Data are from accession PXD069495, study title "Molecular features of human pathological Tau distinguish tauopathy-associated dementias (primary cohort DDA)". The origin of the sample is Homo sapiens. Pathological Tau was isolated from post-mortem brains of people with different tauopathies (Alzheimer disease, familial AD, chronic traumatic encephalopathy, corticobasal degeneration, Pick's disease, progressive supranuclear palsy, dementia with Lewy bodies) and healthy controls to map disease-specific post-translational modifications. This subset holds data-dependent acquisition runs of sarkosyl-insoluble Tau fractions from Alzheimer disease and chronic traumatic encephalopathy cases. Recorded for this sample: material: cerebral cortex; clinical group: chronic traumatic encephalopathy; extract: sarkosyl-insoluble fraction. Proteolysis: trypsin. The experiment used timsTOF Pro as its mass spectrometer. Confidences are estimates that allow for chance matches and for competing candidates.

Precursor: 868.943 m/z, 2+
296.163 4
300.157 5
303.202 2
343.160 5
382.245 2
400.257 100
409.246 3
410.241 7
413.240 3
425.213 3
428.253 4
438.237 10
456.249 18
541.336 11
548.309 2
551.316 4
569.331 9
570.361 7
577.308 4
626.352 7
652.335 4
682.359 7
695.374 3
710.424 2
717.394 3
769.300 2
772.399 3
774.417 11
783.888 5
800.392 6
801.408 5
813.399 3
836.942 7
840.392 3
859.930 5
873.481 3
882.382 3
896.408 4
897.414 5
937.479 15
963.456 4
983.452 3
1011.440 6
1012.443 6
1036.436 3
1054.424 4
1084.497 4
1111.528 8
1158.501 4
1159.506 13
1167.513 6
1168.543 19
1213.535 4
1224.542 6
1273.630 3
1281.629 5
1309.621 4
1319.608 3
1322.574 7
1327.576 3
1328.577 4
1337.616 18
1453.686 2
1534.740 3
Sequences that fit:
* LGLGDLGC(pam)YGM(ox)GIPVGK 0.99
Theoretical neutral mass: 1735.8637 Da; Matched intensity: 70%; Bonds covered: 12 of 16; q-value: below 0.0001; Termini: one end was not made by the enzyme
Labelled peaks:
296.163 4 unassigned
300.157 5 unassigned
303.202 2 y3+
343.160 5 int. GLGD
382.245 2 y4-H2O+
400.257 100 y4+
409.246 3 unassigned
410.241 7 unassigned
413.240 3 unassigned
425.213 3 unassigned
428.253 4 a5+
438.237 10 b5-H2O+
456.249 18 b5+
541.336 11 a6+
548.309 2 unassigned
551.316 4 b6-H2O+
569.331 9 b6+
570.361 7 y6+
577.308 4 unassigned
626.352 7 b7+
652.335 4 unassigned
682.359 7 unassigned
695.374 3 unassigned
710.424 2 y8-CH4SO+
717.394 3 y7+
769.300 2 unassigned
772.399 3 a8+
774.417 11 y8+
783.888 5 y15++
800.392 6 b8+
801.408 5 unassigned
813.399 3 unassigned
836.942 7 prec-CH4SO++
840.392 3 unassigned
859.930 5 prec-H2O++
873.481 3 y9-CH4SO+
882.382 3 unassigned
896.408 4 unassigned
897.414 5 unassigned
937.479 15 y9+
963.456 4 b9+
983.452 3 unassigned
1011.440 6 unassigned
1012.443 6 unassigned
1036.436 3 unassigned
1054.424 4 unassigned
1084.497 4 unassigned
1111.528 8 y10+
1158.501 4 unassigned
1159.506 13 unassigned
1167.513 6 b11+
1168.543 19 y11+
1213.535 4 unassigned
1224.542 6 b12+
1273.630 3 b13-CH4SO+
1281.629 5 y12+
1309.621 4 a13+
1319.608 3 b13-H2O+
1322.574 7 unassigned
1327.576 3 unassigned
1328.577 4 unassigned
1337.616 18 b13+
1453.686 2 y14+
1534.740 3 unassigned